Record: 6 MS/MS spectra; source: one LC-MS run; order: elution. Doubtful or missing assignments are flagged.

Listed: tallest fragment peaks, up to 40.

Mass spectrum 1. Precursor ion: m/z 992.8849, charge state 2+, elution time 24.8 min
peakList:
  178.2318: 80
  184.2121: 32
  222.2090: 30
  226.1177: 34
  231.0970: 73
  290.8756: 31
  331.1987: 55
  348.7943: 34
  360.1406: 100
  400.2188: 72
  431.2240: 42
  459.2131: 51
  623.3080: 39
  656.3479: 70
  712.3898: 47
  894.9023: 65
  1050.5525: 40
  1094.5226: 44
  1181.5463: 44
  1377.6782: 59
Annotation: y3 (331.1987) | b2 (231.0970) | b3 (360.1406) | b4 (459.2131) | y4-H3PO4 (400.2188) | y7-H3PO4 (712.3898)
Best hit: TEEVLS[+79.9663]PDGS[+79.9663]PSKS[+79.9663]PSK [fair]

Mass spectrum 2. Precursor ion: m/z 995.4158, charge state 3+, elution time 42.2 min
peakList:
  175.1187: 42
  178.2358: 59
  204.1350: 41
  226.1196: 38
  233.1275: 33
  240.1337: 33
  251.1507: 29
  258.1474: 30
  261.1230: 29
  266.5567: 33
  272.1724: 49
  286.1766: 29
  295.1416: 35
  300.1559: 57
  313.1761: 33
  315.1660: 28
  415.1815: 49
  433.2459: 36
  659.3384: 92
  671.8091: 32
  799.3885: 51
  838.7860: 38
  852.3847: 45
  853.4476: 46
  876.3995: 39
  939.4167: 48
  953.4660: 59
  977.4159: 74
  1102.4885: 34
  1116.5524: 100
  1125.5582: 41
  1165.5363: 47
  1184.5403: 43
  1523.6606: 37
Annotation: y2 (204.1350) | y4 (433.2459) | y6 (659.3384) | b3 (300.1559) | b4 (415.1815) | b8 (939.4167) | y3-NH3 (315.1660) | y8-H3PO4 (799.3885) | y10-H3PO4 (953.4660) | y13-H3PO4 (1184.5403) | y19-H3PO4++ (852.3847) | int. PGA (226.1196)
Best hit: LGEDPYYTENGGGQGYSSGPGAS[+79.9663]PETQGK with an M+1 precursor [good]

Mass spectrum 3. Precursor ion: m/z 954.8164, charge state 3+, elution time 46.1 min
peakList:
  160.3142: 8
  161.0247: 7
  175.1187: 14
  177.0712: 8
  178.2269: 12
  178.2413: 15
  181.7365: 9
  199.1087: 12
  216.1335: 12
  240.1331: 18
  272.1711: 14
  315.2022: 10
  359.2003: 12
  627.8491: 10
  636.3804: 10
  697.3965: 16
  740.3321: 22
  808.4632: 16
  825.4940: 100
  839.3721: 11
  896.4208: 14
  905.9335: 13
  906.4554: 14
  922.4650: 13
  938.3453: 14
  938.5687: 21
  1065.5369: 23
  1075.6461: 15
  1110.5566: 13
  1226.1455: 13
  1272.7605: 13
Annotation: y7 (825.4940) | y8 (938.5687) | y9 (1075.6461) | y11++ (636.3804) | b2 (216.1335) | b3 (315.2022) | y7-NH3 (808.4632) | y19-H3PO4++ (1065.5369) | b2-NH3 (199.1087) | b7-H2O++ (359.2003)
Best hit: KSVYGVTDETQSQS[+79.9663]PVHIPSQPIRK with an M+1 precursor [tentative]; KSVYGVTDETQS[+79.9663]QSPVHIPSQPIRK with an M+1 precursor [speculative]; KSVYGVT[+79.9663]DETQSQSPVHIPSQPIRK with an M+1 precursor [speculative]; KSVYGVTDET[+79.9663]QSQSPVHIPSQPIRK with an M+1 precursor [speculative]

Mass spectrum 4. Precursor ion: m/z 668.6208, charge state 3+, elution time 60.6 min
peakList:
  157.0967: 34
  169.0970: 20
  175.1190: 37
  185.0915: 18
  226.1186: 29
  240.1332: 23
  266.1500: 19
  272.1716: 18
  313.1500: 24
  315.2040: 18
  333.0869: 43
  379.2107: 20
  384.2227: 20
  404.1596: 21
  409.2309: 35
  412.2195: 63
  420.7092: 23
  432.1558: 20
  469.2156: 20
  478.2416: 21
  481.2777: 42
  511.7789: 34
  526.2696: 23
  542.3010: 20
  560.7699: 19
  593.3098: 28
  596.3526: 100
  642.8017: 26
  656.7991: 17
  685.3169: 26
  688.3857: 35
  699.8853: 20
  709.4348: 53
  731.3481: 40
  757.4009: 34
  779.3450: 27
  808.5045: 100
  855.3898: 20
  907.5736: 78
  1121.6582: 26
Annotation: y1 (175.1190) | y3 (409.2309) | b2 (185.0915) | b3 (313.1500) | b4 (412.2195) | y6-H3PO4 (688.3857) | y7-H3PO4 (855.3898) | a2 (157.0967) | a4 (384.2227)
Best hit: SPQVLYS[+79.9663]PVS[+79.9663]PLS[+79.9663]PHR [tentative]; SPQVLY[+79.9663]SPVS[+79.9663]PLS[+79.9663]PHR [speculative]

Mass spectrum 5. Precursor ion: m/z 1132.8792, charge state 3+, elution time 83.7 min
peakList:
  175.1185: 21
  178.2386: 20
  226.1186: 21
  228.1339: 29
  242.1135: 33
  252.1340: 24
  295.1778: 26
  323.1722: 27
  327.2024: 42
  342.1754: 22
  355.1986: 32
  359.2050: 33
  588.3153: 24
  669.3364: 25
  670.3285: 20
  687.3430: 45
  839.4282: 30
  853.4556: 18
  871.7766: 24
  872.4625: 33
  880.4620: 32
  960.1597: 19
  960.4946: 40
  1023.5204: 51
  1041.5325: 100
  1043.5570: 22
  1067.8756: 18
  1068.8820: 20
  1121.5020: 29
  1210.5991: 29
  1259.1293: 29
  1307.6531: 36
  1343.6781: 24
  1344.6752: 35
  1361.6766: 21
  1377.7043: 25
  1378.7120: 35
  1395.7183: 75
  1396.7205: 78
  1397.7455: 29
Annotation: y1 (175.1185) | y3 (359.2050) | y5++ (252.1340) | y7 (687.3430) | y11 (1041.5325) | y15 (1395.7183) | y19++ (880.4620) | b2 (228.1339) | b3 (342.1754) | b22++ (1121.5020) | y7-H2O (669.3364) | y9-H2O (839.4282) | y11-H2O (1023.5204) | y15-H2O (1377.7043) | y15-NH3 (1378.7120) | int. PSG (242.1135) | int. GLPS (355.1986) | y15 13C (1396.7205)
Best hit: LNNLS[+79.9663]PASHLASSS[+79.9663]PPPGLPSGLPSGLPSGSPSR with an M+1 precursor [tentative]; LNNLS[+79.9663]PASHLASS[+79.9663]SPPPGLPSGLPSGLPSGSPSR with an M+1 precursor [speculative]; LNNLS[+79.9663]PASHLAS[+79.9663]SSPPPGLPSGLPSGLPSGSPSR with an M+1 precursor [speculative]; LNNLS[+79.9663]PAS[+79.9663]HLASSSPPPGLPSGLPSGLPSGSPSR with an M+1 precursor [speculative]

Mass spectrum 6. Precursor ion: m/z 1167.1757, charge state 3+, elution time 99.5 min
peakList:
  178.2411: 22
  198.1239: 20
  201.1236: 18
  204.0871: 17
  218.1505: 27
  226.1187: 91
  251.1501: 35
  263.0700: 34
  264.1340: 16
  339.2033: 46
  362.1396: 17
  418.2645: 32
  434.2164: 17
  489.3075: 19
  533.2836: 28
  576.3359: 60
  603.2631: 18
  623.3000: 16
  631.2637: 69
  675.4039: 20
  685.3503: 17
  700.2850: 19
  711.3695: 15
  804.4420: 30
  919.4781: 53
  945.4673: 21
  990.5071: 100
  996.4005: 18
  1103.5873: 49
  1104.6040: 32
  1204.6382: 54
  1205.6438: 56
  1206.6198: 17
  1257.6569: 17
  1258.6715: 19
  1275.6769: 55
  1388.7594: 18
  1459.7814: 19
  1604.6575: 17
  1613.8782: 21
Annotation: y2 (218.1505) | y4 (418.2645) | y5 (489.3075) | y6 (576.3359) | y7 (675.4039) | y8 (804.4420) | y9 (919.4781) | y10 (990.5071) | y11 (1103.5873) | y12 (1204.6382) | y13 (1275.6769) | y14 (1388.7594) | y16 (1613.8782) | b2 (251.1501) | b5 (631.2637) | y2-NH3 (201.1236) | y13-H2O (1257.6569) | y13-NH3 (1258.6715) | b4-H3PO4 (434.2164) | b5-H3PO4 (533.2836) | b6-H2O (700.2850) | a5 (603.2631) | int. PQ-CO (198.1239) | int. PQ (226.1187) | int. DM[+15.9949] (263.0700) | int. PQL (339.2033) | int. DM[+15.9949]V (362.1396) | y12 13C (1205.6438)
Best hit: HLS[+79.9663]NVSSTGS[+79.9663]IDM[+15.9949]VDS[+79.9663]PQLATLADEVSASLAK [speculative]; HLS[+79.9663]NVS[+79.9663]STGSIDM[+15.9949]VDS[+79.9663]PQLATLADEVSASLAK [speculative]; HLS[+79.9663]NVSS[+79.9663]TGSIDM[+15.9949]VDS[+79.9663]PQLATLADEVSASLAK [speculative]; HLS[+79.9663]NVSST[+79.9663]GSIDM[+15.9949]VDS[+79.9663]PQLATLADEVSASLAK [speculative]

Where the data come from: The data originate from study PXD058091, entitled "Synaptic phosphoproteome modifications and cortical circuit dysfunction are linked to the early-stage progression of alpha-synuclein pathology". The sample analysed here came from Mus musculus. Recorded for this sample: strain: C57; material: sensorimotor cortex homogenate; treatment: monomeric alpha-synuclein (control); time: 3 months post-injection; extract: phosphopeptide enrichment (PolyMAC). Protease: trypsin. Setup: Orbitrap Fusion Lumos, HCD.